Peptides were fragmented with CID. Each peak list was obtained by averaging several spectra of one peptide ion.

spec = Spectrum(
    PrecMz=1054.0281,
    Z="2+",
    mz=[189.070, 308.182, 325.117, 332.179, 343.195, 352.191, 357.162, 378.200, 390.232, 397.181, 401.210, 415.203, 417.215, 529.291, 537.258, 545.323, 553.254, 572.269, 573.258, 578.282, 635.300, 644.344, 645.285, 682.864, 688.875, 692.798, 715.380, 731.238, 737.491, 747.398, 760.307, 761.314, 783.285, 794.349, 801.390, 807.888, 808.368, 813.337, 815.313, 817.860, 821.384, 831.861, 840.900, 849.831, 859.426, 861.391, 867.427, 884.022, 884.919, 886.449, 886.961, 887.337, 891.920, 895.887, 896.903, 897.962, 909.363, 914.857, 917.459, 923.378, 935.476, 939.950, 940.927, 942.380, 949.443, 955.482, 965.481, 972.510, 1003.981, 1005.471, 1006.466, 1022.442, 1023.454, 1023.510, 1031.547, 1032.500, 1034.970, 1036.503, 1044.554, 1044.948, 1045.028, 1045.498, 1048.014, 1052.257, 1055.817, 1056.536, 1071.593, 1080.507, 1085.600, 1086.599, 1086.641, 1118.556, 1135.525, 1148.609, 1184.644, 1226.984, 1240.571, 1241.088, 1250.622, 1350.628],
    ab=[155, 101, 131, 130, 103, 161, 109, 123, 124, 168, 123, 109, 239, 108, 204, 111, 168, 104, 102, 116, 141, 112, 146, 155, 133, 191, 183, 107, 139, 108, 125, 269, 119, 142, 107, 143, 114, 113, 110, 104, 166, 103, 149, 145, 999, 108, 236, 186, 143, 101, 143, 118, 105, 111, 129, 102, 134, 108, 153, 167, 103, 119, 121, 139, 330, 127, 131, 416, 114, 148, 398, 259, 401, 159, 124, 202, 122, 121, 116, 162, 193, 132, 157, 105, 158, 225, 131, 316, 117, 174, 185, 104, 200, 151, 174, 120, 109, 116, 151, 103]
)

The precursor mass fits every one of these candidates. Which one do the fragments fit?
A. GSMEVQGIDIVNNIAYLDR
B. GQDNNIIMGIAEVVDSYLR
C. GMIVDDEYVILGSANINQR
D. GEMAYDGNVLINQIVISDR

C
Ion types: b and y; matched: 0 for A, 1 for B, 13 for C and 1 for D.

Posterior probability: 99%
Ions assigned:
417.215,y3
644.344,y5
715.380,y6
859.426,y8
972.510,y9
1085.600,y10
1184.644,y11
189.070,b2
401.210,b4
760.307,b7
923.378,b8
1022.442,b9
1135.525,b10
955.482,y9-NH3
1045.028,parent-H2O++
1045.498,parent-NH3++